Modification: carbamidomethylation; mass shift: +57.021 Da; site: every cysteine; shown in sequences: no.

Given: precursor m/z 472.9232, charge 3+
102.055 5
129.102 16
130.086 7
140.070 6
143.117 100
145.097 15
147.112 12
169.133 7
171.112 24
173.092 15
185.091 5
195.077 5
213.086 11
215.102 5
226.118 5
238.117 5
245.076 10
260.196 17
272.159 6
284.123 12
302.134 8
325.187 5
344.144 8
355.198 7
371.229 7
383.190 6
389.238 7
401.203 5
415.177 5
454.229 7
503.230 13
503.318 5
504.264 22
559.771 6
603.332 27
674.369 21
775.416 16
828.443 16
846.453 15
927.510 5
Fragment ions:
102.055 immonium E
129.102 y1-H2O
130.086 y1-NH3
143.117 a2
145.097 int(TA-CO)
147.112 y1
171.112 b2
173.092 int(TA)
215.102 int(VD)
245.076 int(DE)
260.196 y2
272.159 a3
284.123 int(ETA-H2O)
302.134 int(ETA)
344.144 int(VDE)
371.229 y3-H2O
383.190 b4-H2O
389.238 y3
401.203 b4
454.229 b5-H2O
504.264 y4
603.332 y5
674.369 y6
775.416 y7
828.443 y8-H2O
846.453 y8
927.510 y9-H2O
Assignment: GIETAVATAVDELK, near certain
Elemental formula: C61H105N15O23
Calculated mass: 1415.7508 Da
Precursor error: -2.1 ppm
Bonds covered: 10 of 13
Protein's organism: Streptococcus mutans
Neutral mass: 1415.748 Da
Order taken from the database: G1-I2, E3-T4, A5-V6

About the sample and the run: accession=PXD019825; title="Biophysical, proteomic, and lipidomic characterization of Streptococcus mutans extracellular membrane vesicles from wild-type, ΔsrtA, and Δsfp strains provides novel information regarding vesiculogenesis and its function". Source species: Streptococcus mutans serotype C. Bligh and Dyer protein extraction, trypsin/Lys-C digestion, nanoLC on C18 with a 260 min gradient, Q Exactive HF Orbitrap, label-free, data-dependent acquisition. Conditions of this sample: material: cytoplasmic membrane; medium: Terleckyj defined medium; genotype: wild type. Proteins were cut into peptides with trypsin. Mass spectrometer: Q Exactive HF.